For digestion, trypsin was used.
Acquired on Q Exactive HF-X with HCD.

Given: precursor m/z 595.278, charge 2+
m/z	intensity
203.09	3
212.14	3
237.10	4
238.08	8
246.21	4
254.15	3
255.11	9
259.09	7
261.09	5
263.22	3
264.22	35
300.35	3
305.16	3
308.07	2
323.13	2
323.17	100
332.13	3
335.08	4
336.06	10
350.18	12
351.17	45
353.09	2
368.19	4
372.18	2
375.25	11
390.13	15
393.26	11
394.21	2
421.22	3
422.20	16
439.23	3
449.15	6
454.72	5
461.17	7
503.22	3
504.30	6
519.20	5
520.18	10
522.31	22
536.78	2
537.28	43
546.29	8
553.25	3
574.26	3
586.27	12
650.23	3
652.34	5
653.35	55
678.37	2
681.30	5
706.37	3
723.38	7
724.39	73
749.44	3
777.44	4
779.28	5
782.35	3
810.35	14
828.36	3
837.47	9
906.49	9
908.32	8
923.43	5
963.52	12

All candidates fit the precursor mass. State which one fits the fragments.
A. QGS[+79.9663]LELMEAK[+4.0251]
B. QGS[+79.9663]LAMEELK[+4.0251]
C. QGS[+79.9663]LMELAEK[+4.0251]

B, peptide QGS[+79.9663]LAMEELK[+4.0251]. The matched b and y ions number 3 for A, 7 for B and 3 for C.

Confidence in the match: 99%
Peak identities: internal AM 203.09; y2-H2O 246.21; b3-H3PO4 255.11; internal EE 259.09; internal ME 261.09; y2 264.22; internal AME 332.13; b3-H2O 335.08; b3-NH3 336.06; b3 353.09; b4-H3PO4 368.19; internal EEL 372.18; y3-H2O 375.25; internal MEE 390.13; y3 393.26; b5-H3PO4 439.23; b4-NH3 449.15; internal AMEE 461.17; internal MEEL 503.22; y4-H2O 504.30; b5-H2O 519.20; b5-NH3 520.18; y4 522.31; precursor-H3PO4(2+) 546.29; precursor-H2O(2+) 586.27; b6-H2O 650.23; y5 653.35; y6-H2O 706.37; y6 724.39; b7-H2O 779.28; b8-H3PO4 828.36; y7 837.47; y8-H3PO4 906.49; b8-H2O 908.32; y9-H3PO4 963.52